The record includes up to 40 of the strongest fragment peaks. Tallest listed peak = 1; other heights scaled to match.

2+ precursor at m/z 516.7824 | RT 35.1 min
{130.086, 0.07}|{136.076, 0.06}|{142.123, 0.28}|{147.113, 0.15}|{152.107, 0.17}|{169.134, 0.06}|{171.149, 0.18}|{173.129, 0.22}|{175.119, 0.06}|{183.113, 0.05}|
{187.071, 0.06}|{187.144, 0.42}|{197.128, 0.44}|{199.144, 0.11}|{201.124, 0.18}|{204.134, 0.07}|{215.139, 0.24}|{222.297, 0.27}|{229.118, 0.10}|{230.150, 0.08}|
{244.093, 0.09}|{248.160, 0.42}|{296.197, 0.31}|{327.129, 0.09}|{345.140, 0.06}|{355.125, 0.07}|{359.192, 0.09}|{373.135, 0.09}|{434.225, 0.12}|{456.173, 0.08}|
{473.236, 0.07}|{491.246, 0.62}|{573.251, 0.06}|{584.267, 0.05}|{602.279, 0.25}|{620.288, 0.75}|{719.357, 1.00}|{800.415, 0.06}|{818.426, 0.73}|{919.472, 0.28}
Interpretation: LTVVEGGETK
Assignment confidence: 0.99
Modifications: none
Backbone bonds with an ion: 8 of 9
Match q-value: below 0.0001
Organism: Cajanus cajan
Observed mass: 1031.550 Da
Order taken from the database: G7-E8
Fragment ions: 147.113 y1, 248.160 y2, 434.225 y4, 491.246 y5, 620.288 y6, 719.357 y7, 818.426 y8, 919.472 y9, 215.139 b2, 130.086 y1-NH3, 230.150 y2-H2O, 359.192 y3-H2O, 473.236 y5-H2O, 602.279 y6-H2O, 800.415 y8-H2O, 197.128 b2-H2O, 296.197 b3-H2O, 187.144 a2, 171.149 VV-CO internal, 173.129 TV-CO internal, 183.113 TV-H2O internal, 187.071 EG internal, 199.144 VV internal, 201.124 TV internal, 229.118 VE internal, 244.093 EGG internal, 345.140 GGET internal, 373.135 EGGE internal

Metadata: Sample species: Cajanus cajan. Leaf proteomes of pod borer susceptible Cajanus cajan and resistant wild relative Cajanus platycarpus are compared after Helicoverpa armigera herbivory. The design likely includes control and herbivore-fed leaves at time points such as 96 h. Leaf protein extraction, FASP digestion with trypsin, C18 stage-tip cleanup, LC-MS/MS on Q Exactive HF. Sample details: material: leaf. The enzyme used for digestion was trypsin. Acquisition was done on Q Exactive HF.